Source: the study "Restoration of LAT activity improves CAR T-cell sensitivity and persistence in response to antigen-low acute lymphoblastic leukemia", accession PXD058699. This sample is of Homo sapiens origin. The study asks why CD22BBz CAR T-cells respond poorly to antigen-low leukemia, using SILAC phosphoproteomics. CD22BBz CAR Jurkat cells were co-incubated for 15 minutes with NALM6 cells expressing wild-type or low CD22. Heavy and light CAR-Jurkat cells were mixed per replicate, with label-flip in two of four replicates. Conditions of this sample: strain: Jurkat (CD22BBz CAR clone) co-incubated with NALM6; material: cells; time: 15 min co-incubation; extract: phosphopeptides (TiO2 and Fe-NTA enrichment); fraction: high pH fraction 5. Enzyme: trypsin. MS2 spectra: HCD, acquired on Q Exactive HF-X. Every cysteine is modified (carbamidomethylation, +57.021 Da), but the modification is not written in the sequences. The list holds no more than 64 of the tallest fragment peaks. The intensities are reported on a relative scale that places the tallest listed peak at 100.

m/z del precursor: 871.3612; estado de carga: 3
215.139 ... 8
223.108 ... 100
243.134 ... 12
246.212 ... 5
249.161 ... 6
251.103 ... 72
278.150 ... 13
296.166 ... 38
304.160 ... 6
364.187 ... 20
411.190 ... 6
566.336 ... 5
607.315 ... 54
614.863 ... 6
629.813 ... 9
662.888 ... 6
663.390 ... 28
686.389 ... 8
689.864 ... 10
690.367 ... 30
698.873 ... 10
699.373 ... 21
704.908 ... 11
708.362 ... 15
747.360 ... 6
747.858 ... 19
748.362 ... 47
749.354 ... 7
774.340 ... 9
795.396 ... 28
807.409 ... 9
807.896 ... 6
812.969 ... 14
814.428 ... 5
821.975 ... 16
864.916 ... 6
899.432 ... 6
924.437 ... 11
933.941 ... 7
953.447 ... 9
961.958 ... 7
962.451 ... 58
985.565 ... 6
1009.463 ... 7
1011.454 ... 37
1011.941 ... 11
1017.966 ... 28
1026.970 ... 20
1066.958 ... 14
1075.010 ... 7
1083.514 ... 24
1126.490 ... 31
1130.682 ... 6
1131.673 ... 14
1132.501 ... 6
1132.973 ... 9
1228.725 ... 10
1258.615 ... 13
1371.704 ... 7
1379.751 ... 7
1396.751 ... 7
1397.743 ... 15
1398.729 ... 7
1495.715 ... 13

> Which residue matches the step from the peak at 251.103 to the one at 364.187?
With a residue mass of 113.084, leucine or isoleucine (L/I) matches the gap of 113.084.

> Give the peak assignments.
296.166 = y2+, 411.190 = y3+, 607.315 = y5+, 304.160 = y5++, 708.362 = y6+, 795.396 = y7+, 924.437 = y8+, 1126.490 = y10+, 1258.615 = y11+, 629.813 = y11++, 1371.704 = y12+, 807.409 = y14++, 864.916 = y15++, 251.103 = b2+, 364.187 = b3+, 899.432 = y16-H3PO4++, 1132.501 = y20-H3PO4++, 223.108 = a2+, 215.139 = internal LE-CO, 243.134 = internal LE, 246.212 = internal LK(+4)

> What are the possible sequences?
SYLEGS(ph)S(ph)DNQLK(+4)DSESTPVDDR(+6) (confident)

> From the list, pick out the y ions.
y2, y3, y5, y6, y7, y8, y10, y11, y12, y14 and y15.

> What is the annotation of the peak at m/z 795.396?
What appears at m/z 795.396 is y7+, namely the last 7 residues (STPVDDR), charge 1+.

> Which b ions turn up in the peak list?
b2 and b3.